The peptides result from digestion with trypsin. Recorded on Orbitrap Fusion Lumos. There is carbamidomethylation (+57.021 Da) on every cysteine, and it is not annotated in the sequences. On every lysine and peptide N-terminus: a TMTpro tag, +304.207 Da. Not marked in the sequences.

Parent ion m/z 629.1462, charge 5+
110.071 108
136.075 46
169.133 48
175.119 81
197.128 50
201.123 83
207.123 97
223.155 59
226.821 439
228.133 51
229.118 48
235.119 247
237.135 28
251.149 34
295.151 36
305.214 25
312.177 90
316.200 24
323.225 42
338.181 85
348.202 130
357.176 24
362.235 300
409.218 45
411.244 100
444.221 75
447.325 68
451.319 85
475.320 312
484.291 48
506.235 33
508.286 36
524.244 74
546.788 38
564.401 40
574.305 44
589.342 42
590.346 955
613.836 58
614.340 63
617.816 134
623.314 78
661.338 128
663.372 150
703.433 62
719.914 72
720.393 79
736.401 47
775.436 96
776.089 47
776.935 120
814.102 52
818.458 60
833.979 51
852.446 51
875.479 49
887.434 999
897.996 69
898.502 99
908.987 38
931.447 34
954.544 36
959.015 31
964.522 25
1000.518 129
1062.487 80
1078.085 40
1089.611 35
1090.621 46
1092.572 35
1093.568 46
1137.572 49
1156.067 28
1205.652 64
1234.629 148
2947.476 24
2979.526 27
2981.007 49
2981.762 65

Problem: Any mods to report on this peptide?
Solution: Negative.

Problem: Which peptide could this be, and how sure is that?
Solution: GIDIDGITHVINLELPHIPESYVHR
Reliability: 99%
Other possibilities: none in contention

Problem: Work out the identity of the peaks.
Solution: {"110.071": "immonium H", "136.075": "immonium Y", "175.119": "y1", "201.123": "ID-CO internal", "207.123": "PH-CO internal", "223.155": "HI-CO internal", "228.133": "IN internal", "229.118": "ID internal", "235.119": "PH internal", "237.135": "HV internal", "251.149": "HI internal", "295.151": "y2-NH3", "305.214": "cleaved tag", "312.177": "y2", "338.181": "THV internal", "348.202": "LPH internal", "357.176": "NLE internal", "362.235": "b1", "409.218": "GITH internal", "411.244": "y3", "444.221": "y7++", "447.325": "a2", "475.320": "b2", "574.305": "y4", "590.346": "b3", "613.836": "b9++", "614.340": "b9++ iso1", "617.816": "y10++", "661.338": "y5", "663.372": "b10++", "703.433": "b4", "719.914": "b11++", "776.935": "b12++", "818.458": "b5", "852.446": "y14++", "875.479": "b6", "887.434": "y7", "897.996": "b14++", "898.502": "b14++ iso1", "908.987": "y15++", "954.544": "b15++", "1000.518": "y8", "1089.611": "b8", "1090.621": "b8 iso1", "1137.572": "y9", "1234.629": "y10"}

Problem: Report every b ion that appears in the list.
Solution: b1, b2, b3, b4, b5, b6, b8, b9, b10, b11, b12, b14 and b15.